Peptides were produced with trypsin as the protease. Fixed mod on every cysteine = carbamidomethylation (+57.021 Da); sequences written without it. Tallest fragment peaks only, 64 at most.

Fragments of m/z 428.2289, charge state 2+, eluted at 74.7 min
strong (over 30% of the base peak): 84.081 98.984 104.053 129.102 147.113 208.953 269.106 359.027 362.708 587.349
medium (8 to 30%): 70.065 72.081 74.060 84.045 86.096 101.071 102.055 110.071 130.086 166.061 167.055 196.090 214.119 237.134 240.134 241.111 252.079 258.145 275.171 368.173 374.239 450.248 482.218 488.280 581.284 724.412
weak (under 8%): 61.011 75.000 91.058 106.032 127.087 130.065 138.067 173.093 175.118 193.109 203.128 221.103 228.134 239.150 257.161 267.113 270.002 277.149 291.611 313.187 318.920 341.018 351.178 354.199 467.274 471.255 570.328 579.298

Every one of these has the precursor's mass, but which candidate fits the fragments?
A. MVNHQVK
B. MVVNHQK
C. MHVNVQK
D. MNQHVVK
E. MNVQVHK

(C)
The b and y ion matches total 5 for A, 5 for B, 11 for C, 3 for D and 3 for E.

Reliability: 0.99
Ion assignments:
Imm-V: 72.081
Imm-Q-NH3: 84.045
Imm-K-NH3: 84.081
Imm-Q: 101.071
Imm-M: 104.053
Imm-H: 110.071
y1-H2O: 129.102
y1-NH3: 130.086
y1: 147.113
internal VN: 214.119
internal VQ: 228.134
internal HV: 237.134
a2: 241.111
y2-H2O: 257.161
y2-NH3: 258.145
b2: 269.106
y2: 275.171
internal VNV: 313.187
internal HVN: 351.178
y6-NH3^2: 354.199
y6^2: 362.708
b3: 368.173
y3: 374.239
internal HVNV: 450.248
y4-NH3: 471.255
b4: 482.218
y4: 488.280
y5-NH3: 570.328
b5: 581.284
y5: 587.349
y6: 724.412